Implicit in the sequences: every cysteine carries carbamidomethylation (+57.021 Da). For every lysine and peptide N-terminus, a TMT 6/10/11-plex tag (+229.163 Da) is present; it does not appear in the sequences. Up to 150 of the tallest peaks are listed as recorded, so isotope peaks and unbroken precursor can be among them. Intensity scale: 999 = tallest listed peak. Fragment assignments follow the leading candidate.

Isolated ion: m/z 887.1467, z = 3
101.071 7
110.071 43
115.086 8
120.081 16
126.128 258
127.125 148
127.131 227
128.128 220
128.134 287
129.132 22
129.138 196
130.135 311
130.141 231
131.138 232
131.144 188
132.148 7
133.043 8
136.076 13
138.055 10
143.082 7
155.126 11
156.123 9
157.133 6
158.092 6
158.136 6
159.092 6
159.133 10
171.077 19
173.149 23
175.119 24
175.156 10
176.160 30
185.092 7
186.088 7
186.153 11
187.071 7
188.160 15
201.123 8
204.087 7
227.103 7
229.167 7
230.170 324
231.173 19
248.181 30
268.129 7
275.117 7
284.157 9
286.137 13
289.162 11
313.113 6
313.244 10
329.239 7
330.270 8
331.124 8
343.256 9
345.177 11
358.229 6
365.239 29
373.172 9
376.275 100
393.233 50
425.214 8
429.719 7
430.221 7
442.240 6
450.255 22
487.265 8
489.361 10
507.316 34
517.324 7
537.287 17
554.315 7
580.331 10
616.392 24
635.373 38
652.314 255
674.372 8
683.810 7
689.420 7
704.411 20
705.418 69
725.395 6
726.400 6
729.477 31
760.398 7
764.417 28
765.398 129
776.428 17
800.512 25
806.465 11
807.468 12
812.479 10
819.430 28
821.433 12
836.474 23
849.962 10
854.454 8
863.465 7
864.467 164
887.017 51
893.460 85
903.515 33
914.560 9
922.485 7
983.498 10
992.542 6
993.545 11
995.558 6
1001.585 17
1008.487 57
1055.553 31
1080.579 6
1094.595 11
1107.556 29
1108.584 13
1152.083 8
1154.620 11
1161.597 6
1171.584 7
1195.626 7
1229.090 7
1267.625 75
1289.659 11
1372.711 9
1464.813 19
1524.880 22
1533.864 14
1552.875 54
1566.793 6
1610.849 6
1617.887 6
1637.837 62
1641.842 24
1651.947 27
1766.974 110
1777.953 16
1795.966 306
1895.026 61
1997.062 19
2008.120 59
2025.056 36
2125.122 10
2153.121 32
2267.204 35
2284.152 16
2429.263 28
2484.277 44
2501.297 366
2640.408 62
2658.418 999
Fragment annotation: 101.071 immonium Q; 120.081 immonium F; 126.128 reporter ion; 127.125 reporter ion; 127.131 reporter ion; 128.128 reporter ion; 128.134 reporter ion; 129.132 reporter ion; 129.138 reporter ion; 130.135 reporter ion; 130.141 reporter ion; 131.138 reporter ion; 131.144 reporter ion; 132.148 reporter ion iso1; 136.076 immonium Y; 230.170 intact tag; 231.173 intact tag iso1; 365.239 a1; 373.172 int. GSDI; 376.275 y1; 393.233 b1; 450.255 b2; 507.316 y2; 537.287 b3; 635.373 y3; 652.314 b4; 689.420 int. PFSK; 764.417 y4; 765.398 b5; 776.428 y9++; 836.474 a6; 849.962 y10++; 864.467 b6; 893.460 y5; 903.515 int. PFSKVD; 995.558 y13-H2O++; 1008.487 y6; 1107.556 y7; 1108.584 b8; 1195.626 b9; 1464.813 y8; 1524.880 a10; 1552.875 b10; 1651.947 b11; 1766.974 b12; 1777.953 y11-H2O; 1795.966 y11; 1895.026 y12; 1997.062 a14; 2008.120 y13; 2025.056 b14; 2125.122 a15; 2153.121 b15; 2267.204 y16; 2284.152 b16
Putative peptide: YGSDIVPFSKVDEEQMK
Confidence: 99%
Elemental formula: C111[13C]12H194N23[15N]3O36S
Monoisotopic mass: 2658.4183 Da
Error: -0.0 ppm
Share of listed intensity explained: 63%
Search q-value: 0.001
Protein: X-ray repair cross-complementing protein 5 (XRCC5, P13010)
Residues: 316-332
Organism: Homo sapiens
Neutral mass: 2658.418 Da
Residues whose order the peaks leave open: none

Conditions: Sample species: Homo sapiens. The sample was digested using trypsin. The mass spectrometer used for acquisition was Q Exactive HF-X. Where isotope peaks gave a fragment's charge, it was converted to its singly charged m/z.